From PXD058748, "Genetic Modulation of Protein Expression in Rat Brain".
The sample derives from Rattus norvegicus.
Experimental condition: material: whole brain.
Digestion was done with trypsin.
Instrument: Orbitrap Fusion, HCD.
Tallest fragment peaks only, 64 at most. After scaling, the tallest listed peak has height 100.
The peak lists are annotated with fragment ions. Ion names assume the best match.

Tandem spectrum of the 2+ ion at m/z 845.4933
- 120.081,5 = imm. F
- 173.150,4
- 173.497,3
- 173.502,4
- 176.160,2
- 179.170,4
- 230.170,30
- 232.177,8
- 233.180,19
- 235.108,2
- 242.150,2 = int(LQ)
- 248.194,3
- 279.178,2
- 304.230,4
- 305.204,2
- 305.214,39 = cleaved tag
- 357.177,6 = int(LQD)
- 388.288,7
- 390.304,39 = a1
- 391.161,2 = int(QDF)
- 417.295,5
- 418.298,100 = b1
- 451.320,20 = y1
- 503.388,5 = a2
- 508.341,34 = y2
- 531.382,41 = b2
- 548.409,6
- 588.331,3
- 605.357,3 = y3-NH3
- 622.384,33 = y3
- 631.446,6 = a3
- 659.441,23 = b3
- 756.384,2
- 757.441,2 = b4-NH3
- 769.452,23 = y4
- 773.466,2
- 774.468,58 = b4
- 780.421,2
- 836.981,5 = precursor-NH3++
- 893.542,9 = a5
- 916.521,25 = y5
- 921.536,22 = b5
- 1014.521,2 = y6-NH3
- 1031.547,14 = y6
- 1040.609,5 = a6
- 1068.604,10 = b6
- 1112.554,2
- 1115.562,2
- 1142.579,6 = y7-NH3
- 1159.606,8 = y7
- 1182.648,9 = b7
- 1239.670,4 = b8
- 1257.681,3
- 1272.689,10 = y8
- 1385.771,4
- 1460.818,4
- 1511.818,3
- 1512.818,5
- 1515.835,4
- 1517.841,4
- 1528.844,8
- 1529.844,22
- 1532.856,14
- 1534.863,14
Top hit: (+304.21)-LLQDFFNGK(+304.21)
Chance of being right: 0.99
Other contenders: none
Modifications: a TMTpro tag on the N-terminus and a TMTpro tag on K9
Mass error: -1.6 ppm
Intensity explained: 74%
Cleavages seen: 8 of 8
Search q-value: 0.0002
Neutral mass: 1688.972 Da
Order taken from the database: none